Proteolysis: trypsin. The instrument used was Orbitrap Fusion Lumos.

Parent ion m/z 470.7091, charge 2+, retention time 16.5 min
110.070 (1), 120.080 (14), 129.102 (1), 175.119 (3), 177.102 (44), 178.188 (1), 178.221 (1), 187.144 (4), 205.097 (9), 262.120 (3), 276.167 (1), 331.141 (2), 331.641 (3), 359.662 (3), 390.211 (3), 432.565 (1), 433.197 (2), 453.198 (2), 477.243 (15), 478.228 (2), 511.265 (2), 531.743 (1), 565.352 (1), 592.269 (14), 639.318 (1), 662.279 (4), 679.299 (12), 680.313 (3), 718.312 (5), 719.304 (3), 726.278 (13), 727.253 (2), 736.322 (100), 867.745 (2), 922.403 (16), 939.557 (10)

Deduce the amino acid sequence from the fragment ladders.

Precursor at m/z 470.7091 and 2+, hence neutral mass 939.404 Da.

The y ladder begins at 19.018 (water plus a proton) and is read from the C-terminus:
y1 175.119: +156.101 = R
y2 276.167: +101.048 = T
y3 390.211: +114.044 = N
y4 477.243: +87.032 = S
y5 592.269: +115.026 = D
y6 679.299: +87.030 = S
y7 736.322: +57.023 = G
Whole peptide (MH+) minus the last y ion: 204.09 = a gap consistent with F + G

b series, read from the N-terminus, beginning at a proton (1.007):
b2 205.097: +204.090 = a gap consistent with F + G
b3 262.120: +57.023 = G

From these steps alone: {204.090}GSDSNTR.

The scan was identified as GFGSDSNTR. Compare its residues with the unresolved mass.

204.090 = GF (calculated 204.090)
The whole peptide comes to 939.405 Da, against 939.404 measured.

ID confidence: near certain, 99%
Explained peaks: 736.322 y7, 177.102 a2, 477.243 y4, 592.269 y5, 120.080 immonium F, 679.299 y6, 205.097 b2, 718.312 y7-H2O, 662.279 y6-NH3, 331.641 y6-NH3++, 719.304 y7-NH3, 359.662 y7-H2O++, 175.119 y1, 262.120 b3, 390.211 y3, 433.197 y8-H2O++, 331.141 b4-H2O, 276.167 y2